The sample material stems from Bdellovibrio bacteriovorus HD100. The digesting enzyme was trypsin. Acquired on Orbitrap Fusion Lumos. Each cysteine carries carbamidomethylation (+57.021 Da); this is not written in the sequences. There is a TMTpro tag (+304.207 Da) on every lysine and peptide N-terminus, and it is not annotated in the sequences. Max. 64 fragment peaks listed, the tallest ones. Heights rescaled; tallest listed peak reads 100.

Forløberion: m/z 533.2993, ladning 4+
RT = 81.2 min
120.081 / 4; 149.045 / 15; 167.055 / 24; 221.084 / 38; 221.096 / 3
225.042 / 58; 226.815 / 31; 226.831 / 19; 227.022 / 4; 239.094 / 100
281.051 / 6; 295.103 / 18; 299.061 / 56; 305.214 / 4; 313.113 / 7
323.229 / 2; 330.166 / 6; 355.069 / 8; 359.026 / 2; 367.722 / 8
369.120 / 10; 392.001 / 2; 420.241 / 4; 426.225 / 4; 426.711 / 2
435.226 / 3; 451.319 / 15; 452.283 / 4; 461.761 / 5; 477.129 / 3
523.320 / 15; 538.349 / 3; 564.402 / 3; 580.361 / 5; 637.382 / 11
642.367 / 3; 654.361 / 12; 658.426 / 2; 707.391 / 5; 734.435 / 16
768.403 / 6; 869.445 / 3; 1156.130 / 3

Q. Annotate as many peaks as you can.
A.
451.32,y1
580.36,y2
637.38,y3
734.44,y4
367.72,y4^2
452.28,b1
523.32,b2
654.36,b3
768.40,b4
869.45,b5
120.08,F immonium
305.21,whole tag

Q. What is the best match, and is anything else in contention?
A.
1. FAMNTVTLDVPGEK: almost certain

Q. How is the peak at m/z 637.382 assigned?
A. At m/z 637.382 the ion is y3, which denotes the last 3 residues (GEK), charge 1+.